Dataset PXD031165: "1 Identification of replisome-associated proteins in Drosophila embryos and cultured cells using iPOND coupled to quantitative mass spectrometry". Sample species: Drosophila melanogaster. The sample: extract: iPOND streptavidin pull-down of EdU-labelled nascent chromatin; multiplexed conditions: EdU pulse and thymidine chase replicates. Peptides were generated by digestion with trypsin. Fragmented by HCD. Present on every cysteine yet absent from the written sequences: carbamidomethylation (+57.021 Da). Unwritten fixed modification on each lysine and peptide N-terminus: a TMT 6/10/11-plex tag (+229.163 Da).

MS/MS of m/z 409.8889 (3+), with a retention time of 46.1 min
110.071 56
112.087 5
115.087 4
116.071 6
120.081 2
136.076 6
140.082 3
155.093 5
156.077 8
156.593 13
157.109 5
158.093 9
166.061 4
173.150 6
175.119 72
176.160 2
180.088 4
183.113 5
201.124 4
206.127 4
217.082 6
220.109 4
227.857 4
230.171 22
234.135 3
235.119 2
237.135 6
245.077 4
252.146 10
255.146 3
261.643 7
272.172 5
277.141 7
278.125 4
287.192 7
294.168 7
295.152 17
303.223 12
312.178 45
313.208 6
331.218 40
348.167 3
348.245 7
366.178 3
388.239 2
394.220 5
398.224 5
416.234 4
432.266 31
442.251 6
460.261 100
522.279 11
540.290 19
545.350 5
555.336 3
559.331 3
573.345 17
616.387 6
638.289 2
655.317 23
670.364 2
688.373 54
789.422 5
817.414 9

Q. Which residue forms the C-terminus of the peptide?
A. Arginine (R)

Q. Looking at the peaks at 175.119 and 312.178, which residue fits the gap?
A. The interval measures 137.059 and matches histidine (H), residue mass 137.059.

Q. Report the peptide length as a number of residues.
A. Number of residues: 8.

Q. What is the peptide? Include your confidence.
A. TELDEVHR
Posterior probability: 99%

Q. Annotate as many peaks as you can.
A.
- 175.119: y1
- 312.178: y2
- 156.593: y2++
- 206.127: y3++
- 540.290: y4
- 655.317: y5
- 331.218: b1
- 460.261: b2
- 573.345: b3
- 688.373: b4
- 817.414: b5
- 157.109: y1-H2O
- 158.093: y1-NH3
- 294.168: y2-H2O
- 295.152: y2-NH3
- 394.220: y3-NH3
- 522.279: y4-H2O
- 261.643: y4-H2O++
- 638.289: y5-NH3
- 442.251: b2-H2O
- 555.336: b3-H2O
- 670.364: b4-H2O
- 303.223: a1
- 432.266: a2
- 545.350: a3
- 789.422: a5
- 217.082: int(DE-CO)
- 237.135: int(VH)
- 245.077: int(DE)
- 348.167: int(EVH-H2O)
- 366.178: int(EVH)
- 110.071: immonium H
- 112.087: immonium R-NH3
- 230.171: cleaved tag

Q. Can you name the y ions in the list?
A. y1, y2, y3, y4 and y5.

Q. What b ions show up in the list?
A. b1, b2, b3, b4 and b5.

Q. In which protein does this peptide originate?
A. LD10772p (Dmel\CG10979, Q9VNI5), residues 202 to 209.